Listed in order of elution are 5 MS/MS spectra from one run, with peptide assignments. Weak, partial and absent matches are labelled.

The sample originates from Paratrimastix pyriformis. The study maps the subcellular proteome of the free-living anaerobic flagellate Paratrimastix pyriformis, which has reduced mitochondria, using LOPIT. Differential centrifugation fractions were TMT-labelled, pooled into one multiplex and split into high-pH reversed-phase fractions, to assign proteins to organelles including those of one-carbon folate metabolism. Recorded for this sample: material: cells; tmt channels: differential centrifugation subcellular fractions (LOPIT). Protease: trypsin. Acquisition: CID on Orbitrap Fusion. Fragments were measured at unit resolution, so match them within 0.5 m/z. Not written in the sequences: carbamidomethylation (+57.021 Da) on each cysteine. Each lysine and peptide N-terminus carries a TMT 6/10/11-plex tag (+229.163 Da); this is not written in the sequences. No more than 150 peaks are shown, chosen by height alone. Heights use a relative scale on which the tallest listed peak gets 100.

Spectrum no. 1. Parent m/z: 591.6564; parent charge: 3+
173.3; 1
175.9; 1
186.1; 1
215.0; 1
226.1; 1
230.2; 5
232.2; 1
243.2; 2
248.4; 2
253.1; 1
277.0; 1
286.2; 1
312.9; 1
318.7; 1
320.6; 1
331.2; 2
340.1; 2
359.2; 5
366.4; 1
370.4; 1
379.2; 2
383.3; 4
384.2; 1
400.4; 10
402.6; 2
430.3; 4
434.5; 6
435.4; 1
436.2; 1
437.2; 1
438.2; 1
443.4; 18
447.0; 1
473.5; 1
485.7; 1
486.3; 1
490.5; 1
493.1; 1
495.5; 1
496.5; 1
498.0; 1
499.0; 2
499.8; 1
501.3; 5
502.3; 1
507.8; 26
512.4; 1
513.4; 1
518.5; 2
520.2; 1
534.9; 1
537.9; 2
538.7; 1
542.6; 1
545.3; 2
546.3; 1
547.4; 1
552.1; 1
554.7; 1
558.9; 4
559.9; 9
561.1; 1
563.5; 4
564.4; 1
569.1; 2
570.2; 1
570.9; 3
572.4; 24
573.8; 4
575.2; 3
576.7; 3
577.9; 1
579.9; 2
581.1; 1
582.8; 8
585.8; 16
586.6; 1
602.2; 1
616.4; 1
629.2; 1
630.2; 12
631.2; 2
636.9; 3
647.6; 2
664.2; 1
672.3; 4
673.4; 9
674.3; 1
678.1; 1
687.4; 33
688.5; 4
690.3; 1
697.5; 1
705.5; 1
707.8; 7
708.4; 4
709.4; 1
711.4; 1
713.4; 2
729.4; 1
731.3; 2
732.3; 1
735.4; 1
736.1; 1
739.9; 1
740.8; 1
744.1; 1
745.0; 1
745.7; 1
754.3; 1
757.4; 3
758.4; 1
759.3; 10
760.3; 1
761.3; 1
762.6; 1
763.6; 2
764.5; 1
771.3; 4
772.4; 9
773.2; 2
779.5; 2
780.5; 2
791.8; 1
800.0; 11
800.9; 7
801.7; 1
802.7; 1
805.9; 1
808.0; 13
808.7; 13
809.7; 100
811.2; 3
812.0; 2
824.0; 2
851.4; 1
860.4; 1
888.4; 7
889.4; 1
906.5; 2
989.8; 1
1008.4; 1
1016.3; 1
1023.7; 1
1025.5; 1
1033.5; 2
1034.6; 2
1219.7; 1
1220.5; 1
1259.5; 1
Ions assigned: 331.2 a1; 359.2 b1; 383.3 y4-NH3; 384.2 y4-NH3+i; 400.4 y4; 430.3 b2; 443.4 y6^2; 501.3 b3; 502.3 b3+i; 507.8 y7^2; 563.5 y8-H2O^2; 572.4 y8^2; 585.8 parent-H2O^3; 630.2 b4; 631.2 b4+i; 636.9 y9^2; 672.3 y10^2; 687.4 b8^2; 707.8 y11^2; 757.4 y5; 758.4 y5+i; 759.3 b5; 760.3 b5+i; 800.0 b11^2; 888.4 b6; 889.4 b6+i
Rank 1: EAAEEEQKPAGR
Confidence: 99%

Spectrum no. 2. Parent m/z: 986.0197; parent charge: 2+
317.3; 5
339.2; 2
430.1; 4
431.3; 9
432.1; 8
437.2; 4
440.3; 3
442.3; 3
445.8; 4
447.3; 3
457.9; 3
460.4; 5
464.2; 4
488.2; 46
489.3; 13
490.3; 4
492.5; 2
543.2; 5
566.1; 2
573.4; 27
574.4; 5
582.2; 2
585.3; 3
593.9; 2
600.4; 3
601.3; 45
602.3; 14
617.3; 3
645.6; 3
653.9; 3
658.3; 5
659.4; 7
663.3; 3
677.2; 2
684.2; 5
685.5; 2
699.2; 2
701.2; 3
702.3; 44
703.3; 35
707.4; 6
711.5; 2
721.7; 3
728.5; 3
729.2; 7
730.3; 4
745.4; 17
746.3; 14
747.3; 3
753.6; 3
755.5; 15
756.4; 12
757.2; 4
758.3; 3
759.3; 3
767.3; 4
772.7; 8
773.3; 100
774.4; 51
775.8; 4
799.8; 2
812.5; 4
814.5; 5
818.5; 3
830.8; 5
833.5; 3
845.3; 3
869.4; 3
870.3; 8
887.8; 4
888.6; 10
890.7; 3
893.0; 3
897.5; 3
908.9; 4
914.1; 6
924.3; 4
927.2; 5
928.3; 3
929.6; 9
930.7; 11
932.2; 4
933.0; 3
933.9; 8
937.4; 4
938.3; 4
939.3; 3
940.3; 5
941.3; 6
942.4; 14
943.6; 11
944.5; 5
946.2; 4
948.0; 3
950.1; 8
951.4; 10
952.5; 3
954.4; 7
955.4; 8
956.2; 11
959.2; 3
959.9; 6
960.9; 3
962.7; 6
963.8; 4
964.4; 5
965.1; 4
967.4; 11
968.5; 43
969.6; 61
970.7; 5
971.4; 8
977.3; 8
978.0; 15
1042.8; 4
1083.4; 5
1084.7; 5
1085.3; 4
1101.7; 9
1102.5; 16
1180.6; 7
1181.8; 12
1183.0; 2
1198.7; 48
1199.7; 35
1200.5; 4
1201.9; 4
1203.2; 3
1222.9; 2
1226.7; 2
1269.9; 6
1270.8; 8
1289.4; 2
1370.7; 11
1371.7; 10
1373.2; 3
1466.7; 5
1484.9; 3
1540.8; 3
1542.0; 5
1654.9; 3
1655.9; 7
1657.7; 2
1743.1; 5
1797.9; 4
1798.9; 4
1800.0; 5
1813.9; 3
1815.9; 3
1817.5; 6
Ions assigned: 317.3 b1; 431.3 b2; 460.4 a3; 488.2 y4 or b3; 573.4 a4; 601.3 b4; 602.3 b4+i; 617.3 y5; 702.3 b5; 745.4 y6; 755.5 b6-H2O; 773.3 b6; 774.4 b6+i; 814.5 y7-H2O; 870.3 b7; 929.6 y8; 967.4 b8-H2O; 968.5 b8-NH3 or y9-H2O; 1083.4 y10-H2O; 1101.7 y10; 1180.6 y11-H2O; 1198.7 y11; 1199.7 y11+i; 1226.7 b11; 1370.7 y13; 1371.7 y13+i; 1540.8 y15; 1654.9 y16
Rank 1: SNGITAPN(+0.98)GPSQETVIR
Confidence: 50%
Lower-ranked matches: anything else [50%]

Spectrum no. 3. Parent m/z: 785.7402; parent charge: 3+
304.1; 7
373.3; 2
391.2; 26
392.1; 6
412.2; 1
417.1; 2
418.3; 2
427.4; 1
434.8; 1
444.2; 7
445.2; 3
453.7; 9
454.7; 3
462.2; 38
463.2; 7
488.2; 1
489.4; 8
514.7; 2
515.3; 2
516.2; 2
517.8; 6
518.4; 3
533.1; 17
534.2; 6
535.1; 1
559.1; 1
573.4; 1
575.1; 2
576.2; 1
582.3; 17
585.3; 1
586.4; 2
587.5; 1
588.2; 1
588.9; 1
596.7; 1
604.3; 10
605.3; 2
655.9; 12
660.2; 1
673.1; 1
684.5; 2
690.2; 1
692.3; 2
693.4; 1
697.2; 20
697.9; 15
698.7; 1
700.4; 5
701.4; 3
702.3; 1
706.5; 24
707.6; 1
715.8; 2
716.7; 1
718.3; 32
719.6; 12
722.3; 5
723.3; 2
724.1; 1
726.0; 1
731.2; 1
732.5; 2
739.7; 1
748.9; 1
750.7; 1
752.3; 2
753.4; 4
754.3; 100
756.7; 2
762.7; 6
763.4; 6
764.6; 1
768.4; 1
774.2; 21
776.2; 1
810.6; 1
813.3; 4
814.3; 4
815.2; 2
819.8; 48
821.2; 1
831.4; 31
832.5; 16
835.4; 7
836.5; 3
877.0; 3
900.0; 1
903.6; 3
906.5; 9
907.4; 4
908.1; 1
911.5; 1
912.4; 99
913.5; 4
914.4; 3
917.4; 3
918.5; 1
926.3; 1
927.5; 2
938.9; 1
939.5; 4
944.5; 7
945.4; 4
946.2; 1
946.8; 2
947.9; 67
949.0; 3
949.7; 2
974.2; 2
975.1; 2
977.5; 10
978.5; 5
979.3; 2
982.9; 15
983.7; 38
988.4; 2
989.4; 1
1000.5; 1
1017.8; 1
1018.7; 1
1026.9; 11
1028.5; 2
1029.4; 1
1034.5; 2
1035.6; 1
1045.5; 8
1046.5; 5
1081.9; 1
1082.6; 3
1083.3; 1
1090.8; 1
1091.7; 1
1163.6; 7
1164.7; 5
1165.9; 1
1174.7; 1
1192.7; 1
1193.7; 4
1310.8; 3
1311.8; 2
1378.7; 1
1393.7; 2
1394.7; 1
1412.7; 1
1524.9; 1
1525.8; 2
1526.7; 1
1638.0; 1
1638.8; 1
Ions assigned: 304.1 y2; 391.2 y3; 392.1 y3+i; 418.3 a2; 444.2 y4-H2O; 453.7 b6^2; 462.2 y4; 463.2 y4+i; 489.4 b7^2; 533.1 y5; 534.2 y5+i; 575.1 b3; 582.3 b9^2; 604.3 y6; 605.3 y6+i; 655.9 b10^2; 697.2 b11-H2O^2; 700.4 y7-H2O; 706.5 b11^2; 718.3 y7; 722.3 b4; 723.3 b4+i; 813.3 y8-H2O; 819.8 b13^2; 831.4 y8; 832.5 y8+i; 835.4 b5; 836.5 b5+i; 906.5 b6; 907.4 b6+i; 912.4 b15^2; 944.5 y9; 945.4 y9+i; 947.9 b16^2; 977.5 b7; 978.5 b7+i; 982.9 b17^2; 1026.9 b18^2; 1034.5 b8; 1035.6 b8+i; 1045.5 y10; 1046.5 y10+i; 1163.6 b9; 1164.7 b9+i; 1310.8 b10; 1311.8 b10+i
Rank 1: DTEFLAAGEFTLINAAASER
Confidence: 99%

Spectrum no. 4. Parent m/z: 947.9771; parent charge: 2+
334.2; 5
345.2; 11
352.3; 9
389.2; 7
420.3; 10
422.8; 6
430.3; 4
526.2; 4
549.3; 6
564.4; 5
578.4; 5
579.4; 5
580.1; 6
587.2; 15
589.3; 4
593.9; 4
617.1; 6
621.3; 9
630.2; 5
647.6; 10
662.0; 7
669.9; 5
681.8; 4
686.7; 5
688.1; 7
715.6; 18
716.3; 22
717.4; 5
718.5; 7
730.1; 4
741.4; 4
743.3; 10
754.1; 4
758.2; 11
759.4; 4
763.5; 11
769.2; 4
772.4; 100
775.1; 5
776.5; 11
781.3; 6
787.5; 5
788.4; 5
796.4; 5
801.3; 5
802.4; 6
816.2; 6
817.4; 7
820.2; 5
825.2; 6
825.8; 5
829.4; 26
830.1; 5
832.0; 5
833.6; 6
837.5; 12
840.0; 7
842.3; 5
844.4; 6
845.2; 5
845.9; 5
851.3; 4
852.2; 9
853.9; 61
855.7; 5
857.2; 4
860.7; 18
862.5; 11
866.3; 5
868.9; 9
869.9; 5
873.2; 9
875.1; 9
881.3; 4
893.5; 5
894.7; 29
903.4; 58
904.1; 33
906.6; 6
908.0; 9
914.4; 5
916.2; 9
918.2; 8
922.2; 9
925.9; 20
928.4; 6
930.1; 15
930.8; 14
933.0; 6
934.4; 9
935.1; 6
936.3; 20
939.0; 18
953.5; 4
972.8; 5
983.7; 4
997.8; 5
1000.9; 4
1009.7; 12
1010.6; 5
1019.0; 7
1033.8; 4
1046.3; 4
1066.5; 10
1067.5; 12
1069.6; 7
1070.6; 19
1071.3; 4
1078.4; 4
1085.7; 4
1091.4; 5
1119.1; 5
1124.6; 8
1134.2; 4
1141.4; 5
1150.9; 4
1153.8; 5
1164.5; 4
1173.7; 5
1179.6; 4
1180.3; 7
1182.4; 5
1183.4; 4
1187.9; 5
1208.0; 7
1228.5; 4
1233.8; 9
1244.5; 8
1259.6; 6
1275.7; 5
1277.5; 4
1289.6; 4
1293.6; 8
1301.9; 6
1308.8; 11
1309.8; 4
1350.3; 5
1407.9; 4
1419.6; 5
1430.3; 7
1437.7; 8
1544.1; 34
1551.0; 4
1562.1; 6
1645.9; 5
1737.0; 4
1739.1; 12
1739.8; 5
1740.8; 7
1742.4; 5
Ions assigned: 345.2 b1; 352.3 y3; 430.3 a2; 579.4 y5; 715.6 b5; 862.5 b6; 939.0 parent-H2O^2; 1009.7 b7; 1010.6 b7+i; 1259.6 b9; 1275.7 y11-H2O; 1437.7 y13; 1544.1 b12; 1551.0 y14
Rank 1: DLGSIFM(+15.99)SYGNIYVA
Confidence: 90%

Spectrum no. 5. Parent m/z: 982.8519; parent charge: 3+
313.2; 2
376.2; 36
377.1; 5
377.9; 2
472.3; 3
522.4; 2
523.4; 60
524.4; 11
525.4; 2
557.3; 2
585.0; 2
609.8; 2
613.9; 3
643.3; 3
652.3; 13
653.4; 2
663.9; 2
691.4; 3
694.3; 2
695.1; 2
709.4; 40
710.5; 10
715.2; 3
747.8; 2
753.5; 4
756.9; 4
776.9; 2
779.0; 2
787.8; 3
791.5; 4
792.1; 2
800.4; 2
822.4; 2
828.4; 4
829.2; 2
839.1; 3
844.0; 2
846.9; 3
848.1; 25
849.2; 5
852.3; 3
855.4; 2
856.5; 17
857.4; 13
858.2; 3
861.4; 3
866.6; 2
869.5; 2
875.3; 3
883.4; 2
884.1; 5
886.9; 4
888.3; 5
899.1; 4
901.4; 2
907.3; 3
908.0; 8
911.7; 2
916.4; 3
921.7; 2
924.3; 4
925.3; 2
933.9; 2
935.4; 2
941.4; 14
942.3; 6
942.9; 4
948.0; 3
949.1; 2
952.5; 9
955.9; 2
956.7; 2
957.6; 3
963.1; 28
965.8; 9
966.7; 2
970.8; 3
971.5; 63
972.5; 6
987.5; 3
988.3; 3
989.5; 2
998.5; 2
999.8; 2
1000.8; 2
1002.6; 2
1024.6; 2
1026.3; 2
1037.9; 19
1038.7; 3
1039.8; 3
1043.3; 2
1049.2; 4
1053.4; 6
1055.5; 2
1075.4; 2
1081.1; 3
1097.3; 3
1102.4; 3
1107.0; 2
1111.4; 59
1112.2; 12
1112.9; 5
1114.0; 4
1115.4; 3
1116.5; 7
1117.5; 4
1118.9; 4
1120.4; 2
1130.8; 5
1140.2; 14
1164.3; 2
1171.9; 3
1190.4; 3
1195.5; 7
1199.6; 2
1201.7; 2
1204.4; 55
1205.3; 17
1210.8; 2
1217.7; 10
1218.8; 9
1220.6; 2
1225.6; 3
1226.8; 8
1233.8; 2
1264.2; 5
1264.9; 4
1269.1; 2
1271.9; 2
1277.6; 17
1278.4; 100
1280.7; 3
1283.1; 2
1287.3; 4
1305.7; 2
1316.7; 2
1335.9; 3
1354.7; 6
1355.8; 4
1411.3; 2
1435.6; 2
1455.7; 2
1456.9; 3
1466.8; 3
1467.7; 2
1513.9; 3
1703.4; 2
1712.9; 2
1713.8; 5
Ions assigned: 376.2 y1; 377.1 y1+i; 472.3 b2; 523.4 y2; 524.4 y2+i; 652.3 y3; 653.4 y3+i; 709.4 y4; 710.5 y4+i; 715.2 b4; 828.4 b5; 829.2 b5+i; 848.1 b15-H2O^2; 856.5 y5; 941.4 b6; 942.3 b6+i; 963.1 b17-H2O^2; 965.8 y16-H2O^2 or y16-NH3^2; 971.5 b17^2; 1055.5 b8; 1225.6 b10; 1354.7 b11; 1355.8 b11+i
Rank 1: ELDQLLGGGIETGSITEM(+15.99)FGEFK selected as M+1
Confidence: 99%